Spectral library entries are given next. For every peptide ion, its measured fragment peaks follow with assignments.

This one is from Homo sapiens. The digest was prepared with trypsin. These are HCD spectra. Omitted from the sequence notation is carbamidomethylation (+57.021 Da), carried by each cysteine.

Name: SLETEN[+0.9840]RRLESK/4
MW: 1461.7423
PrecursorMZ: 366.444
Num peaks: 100
101.071 1
102.055 19 Imm-E
109.101 2
110.071 4
111.117 2
116.071 1
117.091 2
120.081 40
128.107 2
129.066 2
129.102 21 y(1)-H2O
130.086 7 y(1)-NH3
136.076 28
137.105 2
137.116 11
137.132 2
140.070 5
143.118 2
145.097 1
147.113 11 y(1)
155.082 4
155.116 1
155.127 4
173.128 100 a(2)
174.054 2
175.119 2
181.097 2
183.077 2
183.113 2 b(2)-H2O
185.093 6
185.127 1
185.165 2
197.128 6
201.123 17 b(2)
203.103 5
213.087 2
215.139 9
231.095 3
234.145 10 y(2)
243.136 2
243.174 9
247.107 2
257.190 6
263.496 2 y(6)^3
267.158 5
274.120 2
275.954 1
281.912 7
289.131 2
296.161 2
301.837 7 y(7)^3
305.125 2
307.144 11
322.914 60
324.120 2
330.692 7
339.418 1
347.872 5
349.310 2
353.196 4
356.179 2
368.063 2
378.534 16 y(9)^3
381.219 11
385.179 2
388.206 5
394.740 15 y(6)^2
396.541 1
402.216 1
409.539 7
415.546 88
420.228 14
421.549 18 y(10)^3
426.728 4
443.248 2 y(7)-H2O^2
443.740 6 y(7)-NH3^2
445.191 7
451.747 2
452.255 18 y(7)^2
453.248 2
459.242 7 y(11)^3
471.265 2
476.724 3
494.731 5
502.274 5
503.249 2
506.245 16
508.260 5 y(8)-NH3^2
515.249 4
516.779 8 y(8)^2
533.306 6
535.762 4
549.762 8
558.272 6
558.769 15
567.299 19 y(9)^2
622.814 6 y(10)-H2O^2
631.819 9 y(10)^2
705.384 2
803.417 2
ID confidence: 99%

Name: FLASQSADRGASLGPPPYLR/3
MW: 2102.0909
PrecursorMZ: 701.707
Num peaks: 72
159.092 2
173.129 4 internal-SL-CO
175.119 6 y(1)
201.124 1 internal-SL
211.094 12
216.099 5 internal-SQ
233.165 51 a(2)
261.160 31 b(2)
261.186 2
323.188 6 y(5)^2
332.198 5 b(3)
371.716 16 y(6)^2
415.164 16
419.235 1 b(4)
450.246 3
451.267 1 y(3)
517.262 1 b(10)^2
542.765 1
547.294 1 b(5)
548.319 9 y(4)
587.286 2 b(12)-H2O^2
596.294 3 b(12)^2
628.352 1 y(5)-NH3
630.836 1
642.365 10 y(12)^2
642.864 11 y(12)^2+i
645.280 1
645.374 19 y(5)
699.885 2 y(13)^2
725.401 1 y(6)-NH3
731.415 2
731.747 3
735.404 5 y(14)^2
735.900 6 y(14)^2+i
742.427 33 y(6)
773.360 2
778.913 23 y(15)^2
789.367 1
799.446 30 y(7)
833.936 2 y(16)-H2O^2
834.439 4 y(16)-NH3^2
834.935 6 y(16)-NH3^2+i
842.942 8 y(16)^2
843.450 12 y(16)^2+i
863.087 2
877.457 5 y(17)-H2O^2
886.460 34 y(17)^2
886.622 1
907.462 2
912.536 3 y(8)
912.977 7 y(18)-H2O^2
913.461 9 y(18)-NH3^2
921.978 77 y(18)^2
922.479 100 y(18)^2+i
931.436 3
978.519 6 y(19)^2
999.570 3 y(9)
1026.492 2
1030.489 2
1042.540 2
1083.522 1
1101.524 4
1102.545 4
1127.611 2 y(11)
1128.578 1
1173.555 2 b(12)-H2O
1191.581 3 b(12)
1192.583 4 b(12)+i
1304.669 2 b(13)
1305.669 3
1361.690 6 b(14)
1709.521 1
ID confidence: 99%